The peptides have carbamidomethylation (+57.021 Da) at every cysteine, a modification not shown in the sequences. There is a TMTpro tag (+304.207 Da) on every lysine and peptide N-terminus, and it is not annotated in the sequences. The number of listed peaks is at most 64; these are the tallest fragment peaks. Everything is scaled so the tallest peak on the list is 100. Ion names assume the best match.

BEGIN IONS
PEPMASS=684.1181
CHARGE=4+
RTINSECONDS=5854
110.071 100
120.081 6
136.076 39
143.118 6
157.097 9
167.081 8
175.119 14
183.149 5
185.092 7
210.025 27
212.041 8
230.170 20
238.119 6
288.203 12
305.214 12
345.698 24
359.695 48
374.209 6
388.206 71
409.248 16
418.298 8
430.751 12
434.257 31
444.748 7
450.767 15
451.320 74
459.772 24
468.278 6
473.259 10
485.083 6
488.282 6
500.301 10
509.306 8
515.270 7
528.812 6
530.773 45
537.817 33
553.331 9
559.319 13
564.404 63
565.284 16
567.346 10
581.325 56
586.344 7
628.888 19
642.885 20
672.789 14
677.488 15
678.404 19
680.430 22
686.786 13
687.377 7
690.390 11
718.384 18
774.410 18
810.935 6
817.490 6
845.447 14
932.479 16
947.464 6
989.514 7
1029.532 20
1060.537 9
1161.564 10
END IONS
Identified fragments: 175.119 (y1+); 288.203 (y2+); 488.282 (y4+); 559.319 (y5+); 687.377 (y6+); 774.410 (y7+); 845.447 (y8+); 932.479 (y9+); 1029.532 (y10+); 515.270 (y10++); 468.278 (b1+); 567.346 (b2+); 680.430 (b3+); 817.490 (b4+); 409.248 (b4++); 459.772 (b5++); 509.306 (b6++); 537.817 (b7++); 586.344 (b8++); 642.885 (b9++); 678.404 (b10++); 450.767 (b5-H2O++); 500.301 (b6-H2O++); 528.812 (b7-H2O++); 110.071 (imm(H)); 136.076 (imm(Y)); 305.214 (intact tag)
Rank 1: YVIHTVGPIAYGEPSASQAAELR, 99%
Mods: only the fixed ones
Elemental formula: C117[13C]7H194N30[15N]2O37
Calculated monoisotopic mass: 2732.4458 Da
Error: -0.9 ppm
Explained intensity: 40%
Bonds covered: 19 of 22
Species: Homo sapiens
Order not shown by the fragments: Y11-E13, A20-E21

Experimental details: The sample derives from Homo sapiens. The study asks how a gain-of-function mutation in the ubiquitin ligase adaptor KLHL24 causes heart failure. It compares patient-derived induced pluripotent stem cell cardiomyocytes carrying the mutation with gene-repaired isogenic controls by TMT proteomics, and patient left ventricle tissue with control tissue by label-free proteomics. The protease here was trypsin. Instrument = Orbitrap Exploris 480; fragmentation = HCD.